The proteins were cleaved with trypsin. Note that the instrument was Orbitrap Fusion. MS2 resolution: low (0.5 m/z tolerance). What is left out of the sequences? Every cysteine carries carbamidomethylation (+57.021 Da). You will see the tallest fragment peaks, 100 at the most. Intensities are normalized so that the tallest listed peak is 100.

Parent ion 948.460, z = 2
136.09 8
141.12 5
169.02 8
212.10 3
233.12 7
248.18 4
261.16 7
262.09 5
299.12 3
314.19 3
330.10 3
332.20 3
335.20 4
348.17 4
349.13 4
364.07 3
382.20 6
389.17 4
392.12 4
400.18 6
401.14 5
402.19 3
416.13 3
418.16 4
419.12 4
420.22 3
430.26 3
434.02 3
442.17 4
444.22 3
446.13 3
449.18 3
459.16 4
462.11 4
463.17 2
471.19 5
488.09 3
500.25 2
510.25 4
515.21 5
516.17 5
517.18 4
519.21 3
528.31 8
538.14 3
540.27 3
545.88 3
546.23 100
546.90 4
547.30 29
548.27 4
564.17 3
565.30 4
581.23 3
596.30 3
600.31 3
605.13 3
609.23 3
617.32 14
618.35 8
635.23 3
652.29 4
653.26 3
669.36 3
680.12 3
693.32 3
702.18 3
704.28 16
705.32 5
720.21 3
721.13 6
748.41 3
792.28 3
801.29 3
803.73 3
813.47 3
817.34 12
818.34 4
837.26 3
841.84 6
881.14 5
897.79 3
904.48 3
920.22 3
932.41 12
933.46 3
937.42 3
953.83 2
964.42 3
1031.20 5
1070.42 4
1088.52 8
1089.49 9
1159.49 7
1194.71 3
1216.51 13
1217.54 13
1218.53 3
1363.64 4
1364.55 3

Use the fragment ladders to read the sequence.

The precursor is at m/z 948.460, its charge is 2+, and its neutral mass is 1894.905 Da.

From a start of water plus a proton (19.018), the y ions read from the C-terminal end:
y2 248.18: +229.16 = a gap (could be D + N, or K/Q + T, in either order)
y3 335.20: +87.02 = S
y4 392.12: +56.92 = G
y5 449.18: +57.06 = G
y6 546.23: +97.05 = P
y7 617.32: +71.09 = A
y8 704.28: +86.96 = S
y9 817.34: +113.06 = L/I
y10 932.41: +115.07 = D
y? 1088.52: +156.11 = a gap (could be R, or G + V, in either order)
y? 1159.49: +70.97 = A
y? 1216.51: +57.02 = G
y? 1363.64: +147.13 = F
Gap between the last y ion and the whole peptide (MH+): 532.27 = unidentified residues

With a proton (1.007) as the starting point, the b ladder from the N-terminus reads:
b2 169.02: +168.01 = a gap (could be A + P, in either order)
b3 332.20: +163.18 = Y
b? 964.42: +632.22 = unidentified residues

Joining the ladders at b 332.20 and y 1363.64: 201.08 = a gap (could be N + S, in either order)

From these steps alone: {168.01}Y{201.08}FGA{156.11}DLSAPGGS{229.16}. Any L could be I.

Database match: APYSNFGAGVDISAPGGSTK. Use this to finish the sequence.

168.01: AP, 168.090 by calculation
201.08: SN, 201.075 by calculation
156.11: GV, 156.090 by calculation
229.16: TK, 229.143 by calculation
Its calculated mass is 1894.906 Da, and the precursor gives 1894.905.

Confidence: 99%
Peaks accounted for:
248.18 y2
335.20 y3
392.12 y4
449.18 y5
546.23 y6
617.32 y7
704.28 y8
817.34 y9
932.41 y10
1088.52 y12
1159.49 y13
1216.51 y14
1363.64 y15
169.02 b2
332.20 b3
964.42 b10
528.31 y6-18
515.21 b5-18
720.21 b7-17
141.12 a2
652.29 a6
837.26 a9
136.09 immonium Y
705.32 y8 isotope
818.34 y9 isotope
933.46 y10 isotope
1364.55 y15 isotope